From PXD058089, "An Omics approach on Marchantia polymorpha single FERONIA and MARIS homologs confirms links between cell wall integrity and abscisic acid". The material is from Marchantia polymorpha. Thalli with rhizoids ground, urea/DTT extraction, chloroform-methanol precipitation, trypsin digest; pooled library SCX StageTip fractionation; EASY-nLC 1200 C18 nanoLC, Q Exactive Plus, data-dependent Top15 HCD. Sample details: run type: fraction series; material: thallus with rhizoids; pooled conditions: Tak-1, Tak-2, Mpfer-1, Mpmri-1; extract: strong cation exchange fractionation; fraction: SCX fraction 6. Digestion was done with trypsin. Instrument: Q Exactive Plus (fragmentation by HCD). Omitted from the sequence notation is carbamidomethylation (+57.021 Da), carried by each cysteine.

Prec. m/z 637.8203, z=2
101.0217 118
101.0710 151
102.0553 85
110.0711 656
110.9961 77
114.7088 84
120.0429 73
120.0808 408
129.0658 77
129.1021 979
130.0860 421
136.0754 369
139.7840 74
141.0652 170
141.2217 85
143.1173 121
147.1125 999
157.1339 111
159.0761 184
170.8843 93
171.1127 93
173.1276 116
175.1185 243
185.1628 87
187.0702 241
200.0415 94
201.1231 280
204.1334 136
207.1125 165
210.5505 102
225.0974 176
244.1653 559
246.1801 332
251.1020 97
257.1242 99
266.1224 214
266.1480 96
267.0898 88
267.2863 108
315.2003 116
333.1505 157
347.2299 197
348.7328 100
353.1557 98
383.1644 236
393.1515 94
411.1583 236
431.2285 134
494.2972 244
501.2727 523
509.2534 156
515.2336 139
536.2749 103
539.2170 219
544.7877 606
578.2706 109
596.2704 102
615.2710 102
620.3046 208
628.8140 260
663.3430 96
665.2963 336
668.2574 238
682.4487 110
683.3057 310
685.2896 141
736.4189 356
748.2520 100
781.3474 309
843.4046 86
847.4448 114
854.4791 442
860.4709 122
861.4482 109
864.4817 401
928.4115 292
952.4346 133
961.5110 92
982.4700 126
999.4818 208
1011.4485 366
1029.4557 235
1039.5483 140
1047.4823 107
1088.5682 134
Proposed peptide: GESHQELFTVK
Est. probability: 99%
Not ruled out: none
Modifications: none | Molecular formula: C56H87N15O19 | Calculated mass: 1273.6303 Da | Precursor mass error: -3.3 ppm | From protein: Tubby C-terminal domain-containing protein (AXG93_3040s1160, A0A176VZR2) | Species: Marchantia polymorpha | Observed mass: 1273.626 Da
Peak identities: 147.1125 y1; 129.1021 y1-18; 110.0711 immonium H; 544.7877 y9^2; 501.2727 y8^2; 130.0860 y1-17; 120.0808 immonium F; 864.4817 y7; 1011.4485 b9-18; 736.4189 y6; 246.1801 y2; 781.3474 b7; 928.4115 b8; 201.1231 internal-TV; 628.8140 precursor-18^2; 494.2972 y4; 187.0702 b2; 668.2574 b6; 411.1583 b4; 383.1644 a4; 1029.4557 b9; 539.2170 b5; 266.1224 internal-HQ; 347.2299 y3; 159.0761 a2; 225.0974 internal-SH; 101.0710 immonium Q; 515.2336 b9^2; 1088.5682 y9; 173.1276 internal-TV-28; 847.4448 y7-17; 536.2749 y9-17^2; 353.1557 internal-SHQ; 393.1515 b4-18; 102.0553 immonium E